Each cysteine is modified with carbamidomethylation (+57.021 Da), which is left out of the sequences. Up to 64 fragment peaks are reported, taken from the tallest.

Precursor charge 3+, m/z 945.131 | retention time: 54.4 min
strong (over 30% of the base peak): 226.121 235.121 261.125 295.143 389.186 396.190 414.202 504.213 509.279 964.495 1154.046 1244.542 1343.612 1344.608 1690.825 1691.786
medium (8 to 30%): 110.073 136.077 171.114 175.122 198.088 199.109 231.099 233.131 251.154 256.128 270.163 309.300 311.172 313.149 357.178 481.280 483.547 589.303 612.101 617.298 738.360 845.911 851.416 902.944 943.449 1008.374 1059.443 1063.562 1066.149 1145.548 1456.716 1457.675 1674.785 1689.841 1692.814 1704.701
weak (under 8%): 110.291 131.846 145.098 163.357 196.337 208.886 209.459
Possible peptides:
1. TPQSIPYQDLPHLVN[+0.9840]ADGQYLFCR - 0.85
PTMs: deamidation on N15
Share of listed intensity explained: 65%
Bonds covered: 9 of 23
Organism: Homo sapiens
Explained peaks: 509.279 (b5-H2O+) | 1690.825 (y14+) | 396.190 (b4-H2O+) | 504.213 (int. PYQD) | 1154.046 (y19++) | 226.121 (int. PQ) | 235.121 (int. PH) | 1244.542 (y10+) | 389.186 (int. PYQ) | 414.202 (b4+) | 1344.608 (y11+ isotope) | 1343.612 (y11+) | 261.125 (int. PY) | 1456.716 (y12+) | 233.131 (int. PY-CO) | 845.911 (y14++) | 617.298 (int. PYQDL) | 1145.548 (y19-NH3++) | 943.449 (y7+) | 136.077 (Imm-Y) | 199.109 (b2+) | 171.114 (a2+) | 110.073 (Imm-H) | 357.178 (int. QDL) | 251.154 (int. HL) | 175.122 (y1+)

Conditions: Taxonomy: Homo sapiens. Proteolysis: trypsin. Ions fragmented via HCD.